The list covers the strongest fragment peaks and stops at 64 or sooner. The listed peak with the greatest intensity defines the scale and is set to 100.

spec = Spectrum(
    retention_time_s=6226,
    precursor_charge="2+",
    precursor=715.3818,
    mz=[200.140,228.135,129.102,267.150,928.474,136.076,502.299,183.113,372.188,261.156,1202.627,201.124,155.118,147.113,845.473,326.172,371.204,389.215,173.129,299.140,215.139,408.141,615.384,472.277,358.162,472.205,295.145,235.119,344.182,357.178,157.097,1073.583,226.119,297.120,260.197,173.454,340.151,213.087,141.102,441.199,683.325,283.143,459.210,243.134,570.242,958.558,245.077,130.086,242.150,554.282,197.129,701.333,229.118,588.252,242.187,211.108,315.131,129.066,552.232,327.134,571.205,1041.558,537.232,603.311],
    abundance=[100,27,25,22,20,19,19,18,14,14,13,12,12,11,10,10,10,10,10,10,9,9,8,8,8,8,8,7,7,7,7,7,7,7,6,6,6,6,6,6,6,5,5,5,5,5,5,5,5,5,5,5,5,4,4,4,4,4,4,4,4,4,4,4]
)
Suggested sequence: NIEDIETLLQNK (confidence 0.99)
Modified residues: none; Chemical formula: C61H104N16O23; Theoretical neutral mass: 1428.7460 Da; Error: +2.1 ppm; Intensity explained: 59%; Bond coverage: 9 of 11; Species: Fusobacterium nucleatum; Stretches of unproven order: N1-I2, E6-T7
Annotated peaks:
mz,ion
147.113,y1
261.156,y2
389.215,y3
502.299,y4
615.384,y5
845.473,y7
958.558,y8
1073.583,y9
1202.627,y10
228.135,b2
357.178,b3
472.205,b4
129.102,y1-H2O
130.086,y1-NH3
371.204,y3-H2O
372.188,y3-NH3
211.108,b2-NH3
340.151,b3-NH3
200.140,a2
197.129,TL-H2O internal
201.124,DI-CO internal
215.139,TL internal
229.118,DI internal
242.150,LQ internal
243.134,IE internal
245.077,ED internal
326.172,IET-H2O internal
344.182,IET internal
358.162,IED internal
459.210,DIET internal

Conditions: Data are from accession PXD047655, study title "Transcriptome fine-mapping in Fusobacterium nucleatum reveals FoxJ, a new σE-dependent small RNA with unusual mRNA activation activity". The sample analysed here came from Fusobacterium nucleatum subsp. nucleatum ATCC 23726. Sample details: strain: ATCC 23726; material: cells; genome: NZ_CP028109.1. The enzyme used for digestion was trypsin. Spectra were acquired by HCD fragmentation; the instrument was Orbitrap Fusion.